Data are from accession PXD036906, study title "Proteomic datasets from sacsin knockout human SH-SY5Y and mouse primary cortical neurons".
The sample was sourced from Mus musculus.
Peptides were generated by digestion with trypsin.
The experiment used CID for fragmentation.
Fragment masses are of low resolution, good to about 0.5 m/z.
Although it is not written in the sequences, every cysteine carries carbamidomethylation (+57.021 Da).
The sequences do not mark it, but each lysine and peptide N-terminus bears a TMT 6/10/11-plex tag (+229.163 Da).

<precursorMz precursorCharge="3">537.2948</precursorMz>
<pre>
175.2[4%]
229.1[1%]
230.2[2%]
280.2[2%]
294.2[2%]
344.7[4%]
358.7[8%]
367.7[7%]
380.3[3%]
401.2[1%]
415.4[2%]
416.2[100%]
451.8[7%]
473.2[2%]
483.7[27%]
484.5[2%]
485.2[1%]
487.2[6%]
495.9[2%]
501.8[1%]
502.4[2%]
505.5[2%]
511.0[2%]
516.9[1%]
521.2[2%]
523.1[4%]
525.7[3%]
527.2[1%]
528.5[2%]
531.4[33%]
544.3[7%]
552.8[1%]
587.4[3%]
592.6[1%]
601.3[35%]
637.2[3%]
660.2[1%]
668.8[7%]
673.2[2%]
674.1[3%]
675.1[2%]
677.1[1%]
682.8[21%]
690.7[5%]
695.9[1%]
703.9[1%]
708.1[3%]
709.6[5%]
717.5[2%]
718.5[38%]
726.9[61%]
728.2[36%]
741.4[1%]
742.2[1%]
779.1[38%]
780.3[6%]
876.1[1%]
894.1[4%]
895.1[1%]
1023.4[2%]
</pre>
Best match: KEDAANNYAR
Est. probability: 99%
Next best: none
PTMs: only the fixed ones; Molecular formula: C63[13C]8H114N18[15N]2O22; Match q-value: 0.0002; Stretches of unproven order: none
What each peak is:
<pre>
175.2[4%] "?"
229.1[1%] "?"
230.2[2%] "?"
280.2[2%] "?"
294.2[2%] "?"
344.7[4%] "?"
358.7[8%] "b2++"
367.7[7%] "?"
380.3[3%] "?"
401.2[1%] "?"
415.4[2%] "?"
416.2[100%] "b3++"
451.8[7%] "b4++"
473.2[2%] "?"
483.7[27%] "?"
484.5[2%] "?"
485.2[1%] "?"
487.2[6%] "b5++"
495.9[2%] "?"
501.8[1%] "?"
502.4[2%] "?"
505.5[2%] "?"
511.0[2%] "?"
516.9[1%] "?"
521.2[2%] "?"
523.1[4%] "y4"
525.7[3%] "?"
527.2[1%] "?"
528.5[2%] "?"
531.4[33%] "p-H2O+++"
544.3[7%] "b6++"
552.8[1%] "?"
587.4[3%] "b1"
592.6[1%] "?"
601.3[35%] "b7++"
637.2[3%] "y5"
660.2[1%] "?"
668.8[7%] "?"
673.2[2%] "?"
674.1[3%] "?"
675.1[2%] "?"
677.1[1%] "?"
682.8[21%] "b8++"
690.7[5%] "?"
695.9[1%] "?"
703.9[1%] "?"
708.1[3%] "y6"
709.6[5%] "?"
717.5[2%] "?"
718.5[38%] "b9++"
726.9[61%] "?"
728.2[36%] "?"
741.4[1%] "?"
742.2[1%] "?"
779.1[38%] "y7"
780.3[6%] "y7 M+1"
876.1[1%] "?"
894.1[4%] "y8"
895.1[1%] "y8 M+1"
1023.4[2%] "?"
</pre>